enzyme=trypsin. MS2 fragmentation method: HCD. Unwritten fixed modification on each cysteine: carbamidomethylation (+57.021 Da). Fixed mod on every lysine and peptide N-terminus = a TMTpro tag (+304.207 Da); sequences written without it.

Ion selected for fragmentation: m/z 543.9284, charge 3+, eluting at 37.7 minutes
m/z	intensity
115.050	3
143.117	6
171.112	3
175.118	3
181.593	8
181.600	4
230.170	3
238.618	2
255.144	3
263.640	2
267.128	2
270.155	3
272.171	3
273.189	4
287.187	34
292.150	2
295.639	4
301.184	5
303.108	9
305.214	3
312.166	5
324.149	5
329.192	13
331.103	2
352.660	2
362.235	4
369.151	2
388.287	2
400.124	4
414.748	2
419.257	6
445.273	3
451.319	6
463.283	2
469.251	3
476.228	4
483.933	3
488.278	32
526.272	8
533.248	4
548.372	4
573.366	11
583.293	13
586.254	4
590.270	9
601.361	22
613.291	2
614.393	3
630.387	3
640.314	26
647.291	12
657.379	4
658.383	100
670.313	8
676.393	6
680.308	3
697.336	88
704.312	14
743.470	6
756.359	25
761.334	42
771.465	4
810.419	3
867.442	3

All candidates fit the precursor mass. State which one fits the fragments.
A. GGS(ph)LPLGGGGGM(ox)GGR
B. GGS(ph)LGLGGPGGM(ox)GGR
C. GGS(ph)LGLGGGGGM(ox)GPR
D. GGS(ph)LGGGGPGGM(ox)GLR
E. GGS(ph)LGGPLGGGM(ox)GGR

Candidate C. The b and y ions that match come to 4 for A, 10 for B, 18 for C, 5 for D and 5 for E.

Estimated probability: 0.99
Assigned peaks:
- y1, 175.118
- y2, 272.171
- y3, 329.192
- y4, 476.228
- y4^2+, 238.618
- y5, 533.248
- y5^2+, 267.128
- y6, 590.270
- y6^2+, 295.639
- y7, 647.291
- y7^2+, 324.149
- y8, 704.312
- y8^2+, 352.660
- y9, 761.334
- b1, 362.235
- b2, 419.257
- b3, 586.254
- b5, 756.359
- y2-17, 255.144
- y3-17, 312.166
- y5-64, 469.251
- y6-64, 526.272
- y6-64^2+, 263.640
- y7-64, 583.293
- y7-64^2+, 292.150
- y8-64, 640.314
- y9-64, 697.336
- y10-64, 810.419
- y11-64, 867.442
- b3-98, 488.278
- b4-98, 601.361
- b5-98, 658.383
- b6-98, 771.465
- int. GG, 115.050
- int. LG-28, 143.117
- int. LG, 171.112
- cleaved tag, 305.214